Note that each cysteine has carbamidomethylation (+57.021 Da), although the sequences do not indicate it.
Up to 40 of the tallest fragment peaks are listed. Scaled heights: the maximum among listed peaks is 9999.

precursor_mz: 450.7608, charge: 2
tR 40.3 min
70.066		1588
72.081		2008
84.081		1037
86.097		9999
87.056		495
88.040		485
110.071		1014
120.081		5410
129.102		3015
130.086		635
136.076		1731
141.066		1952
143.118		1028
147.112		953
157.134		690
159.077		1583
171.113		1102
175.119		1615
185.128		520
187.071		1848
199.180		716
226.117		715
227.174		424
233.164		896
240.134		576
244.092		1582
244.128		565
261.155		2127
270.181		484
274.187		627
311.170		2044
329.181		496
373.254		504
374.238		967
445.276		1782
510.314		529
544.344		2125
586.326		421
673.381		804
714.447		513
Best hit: ADGLVALNK (prob. 99%)
Precursor mass error: -0.6 ppm | Bond coverage: 7 of 8 | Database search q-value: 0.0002 | Source protein: Eukaryotic translation initiation factor 2 subunit 1 (DPMN_091790, A0A9D4R116) | Species: Dreissena polymorpha | Neutral mass: 899.507 Da | Order not shown by the fragments: A1-D2
Identified fragments:
| m/z | ion |
|---|---|
| 147.112 | y1 |
| 261.155 | y2 |
| 374.238 | y3 |
| 445.276 | y4 |
| 544.344 | y5 |
| 714.447 | y7 |
| 187.071 | b2 |
| 244.092 | b3 |
| 129.102 | y1-H2O |
| 130.086 | y1-NH3 |
| 244.128 | y2-NH3 |
| 159.077 | a2 |
| 143.118 | int GL-CO |
| 157.134 | int AL-CO |
| 171.113 | int GL |
| 185.128 | int AL |
| 270.181 | int GLV |
| 72.081 | V immonium |
| 84.081 | K-NH3 immonium |
| 86.097 | L/I immonium |
| 87.056 | N immonium |
| 88.040 | D immonium |

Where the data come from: The material is from Dreissena polymorpha. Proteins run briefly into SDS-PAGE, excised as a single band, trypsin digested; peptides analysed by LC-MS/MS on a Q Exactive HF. Cleavage enzyme: trypsin.